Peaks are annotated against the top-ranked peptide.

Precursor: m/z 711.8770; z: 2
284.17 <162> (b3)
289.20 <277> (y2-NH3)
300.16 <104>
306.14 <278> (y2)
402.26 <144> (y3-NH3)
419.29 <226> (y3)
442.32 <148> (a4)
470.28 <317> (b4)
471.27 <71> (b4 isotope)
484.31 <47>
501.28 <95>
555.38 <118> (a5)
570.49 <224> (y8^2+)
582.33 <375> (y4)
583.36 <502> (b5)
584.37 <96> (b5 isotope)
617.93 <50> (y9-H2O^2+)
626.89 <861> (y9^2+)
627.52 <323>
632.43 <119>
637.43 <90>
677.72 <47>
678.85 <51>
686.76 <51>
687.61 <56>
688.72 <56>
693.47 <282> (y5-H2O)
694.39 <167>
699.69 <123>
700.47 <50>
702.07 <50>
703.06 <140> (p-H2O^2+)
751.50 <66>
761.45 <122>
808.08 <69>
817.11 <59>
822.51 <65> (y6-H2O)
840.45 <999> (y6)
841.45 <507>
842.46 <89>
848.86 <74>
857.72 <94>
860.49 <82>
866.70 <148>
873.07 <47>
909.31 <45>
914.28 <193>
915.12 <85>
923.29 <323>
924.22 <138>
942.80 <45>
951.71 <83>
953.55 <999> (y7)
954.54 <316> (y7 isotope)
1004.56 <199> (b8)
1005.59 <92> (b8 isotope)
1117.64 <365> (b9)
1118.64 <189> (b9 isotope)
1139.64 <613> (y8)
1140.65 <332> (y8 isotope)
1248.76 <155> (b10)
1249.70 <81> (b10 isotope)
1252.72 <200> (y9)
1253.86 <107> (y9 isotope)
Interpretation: AVLWLEEYLMR (0.99)
Molecular formula: C67H103N15O17S
Calculated monoisotopic mass: 1421.7377 Da
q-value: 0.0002
Protein match: ABC transporter domain-containing protein (CHLRE_01g034950v5, A0A2K3E754)
Residues: 373-383
Species: Chlamydomonas reinhardtii
Observed mass: 1421.739 Da

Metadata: The sample under study is from Chlamydomonas reinhardtii. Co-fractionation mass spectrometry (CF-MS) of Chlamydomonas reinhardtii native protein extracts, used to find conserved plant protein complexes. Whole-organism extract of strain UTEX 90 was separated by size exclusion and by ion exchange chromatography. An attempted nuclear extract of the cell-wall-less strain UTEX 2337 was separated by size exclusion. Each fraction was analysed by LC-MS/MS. Recorded for this sample: run type: fraction series; strain: UTEX 2337 (cell wall-less); material: whole cells; extract: nuclear extract (CelLytic PN kit); method: size exclusion fractionation (BioSep-SEC-s4000), Orbitrap Fusion; fraction: 27. Protease for the digest: trypsin. Fragment masses are of low resolution, good to about 0.5 m/z.